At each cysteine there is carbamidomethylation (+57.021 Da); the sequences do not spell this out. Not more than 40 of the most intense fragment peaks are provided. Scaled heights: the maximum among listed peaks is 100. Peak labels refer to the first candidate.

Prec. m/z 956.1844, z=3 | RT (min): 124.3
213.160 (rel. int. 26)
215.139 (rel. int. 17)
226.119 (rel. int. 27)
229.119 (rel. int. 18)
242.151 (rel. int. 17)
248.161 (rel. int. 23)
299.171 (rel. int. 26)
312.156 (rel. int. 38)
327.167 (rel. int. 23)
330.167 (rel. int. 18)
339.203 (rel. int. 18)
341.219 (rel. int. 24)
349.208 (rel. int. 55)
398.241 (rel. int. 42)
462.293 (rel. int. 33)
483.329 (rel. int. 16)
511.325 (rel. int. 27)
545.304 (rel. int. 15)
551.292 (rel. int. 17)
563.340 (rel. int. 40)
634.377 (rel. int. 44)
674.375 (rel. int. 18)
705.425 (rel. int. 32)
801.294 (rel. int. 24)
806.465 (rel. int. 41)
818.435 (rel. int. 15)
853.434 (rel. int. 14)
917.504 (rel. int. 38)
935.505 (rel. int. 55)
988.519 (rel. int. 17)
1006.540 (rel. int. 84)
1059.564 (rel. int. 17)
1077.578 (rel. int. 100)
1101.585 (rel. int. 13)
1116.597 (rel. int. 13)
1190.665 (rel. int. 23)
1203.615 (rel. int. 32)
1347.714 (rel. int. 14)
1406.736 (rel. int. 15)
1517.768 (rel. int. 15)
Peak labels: 1077.578 = y11; 1006.540 = y10; 349.208 = y3; 935.505 = y9; 634.377 = y6; 398.241 = b4; 806.465 = y8; 563.340 = y5; 917.504 = b9; 312.156 = int(TVE-H2O); 462.293 = y4; 511.325 = b5; 213.160 = b2; 299.171 = int(IQG); 341.219 = b3; 1190.665 = y12; 248.161 = y2; 229.119 = int(VE); 330.167 = int(TVE); 242.151 = int(IQ); 1059.564 = y11-H2O; 215.139 = int(TL); 483.329 = a5; 1406.736 = y14; 818.435 = b8; 1347.714 = b13; 1101.585 = b11-H2O
Candidate: VIQGLYSGVTTVELDTLAAETAATLTTK (firm, 99%)
Formula: C126H212N30O45
Calculated mass: 2865.5223 Da
Precursor mass error: +3.2 ppm
Explained intensity: 77%
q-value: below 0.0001
Protein match: Ribonucleoside-diphosphate reductase large subunit (RRM1, P23921)
Residues: 43-70
Residues whose order the peaks leave open: V1-I2, Y6-G8, T10-E13, D15-T16, T21-A22, T27-K28

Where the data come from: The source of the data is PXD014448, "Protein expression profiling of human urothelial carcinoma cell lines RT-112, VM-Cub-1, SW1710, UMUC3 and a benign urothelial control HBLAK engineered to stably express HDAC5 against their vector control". Sample species: Homo sapiens. Conditions of this sample: strain: UM-UC-3; material: cultured cells; genotype: HDAC5 overexpression (lentiviral); health: urothelial carcinoma; medium: DMEM GlutaMAX with 10% fetal calf serum. Protein cleavage by trypsin. Acquisition: HCD on Q Exactive.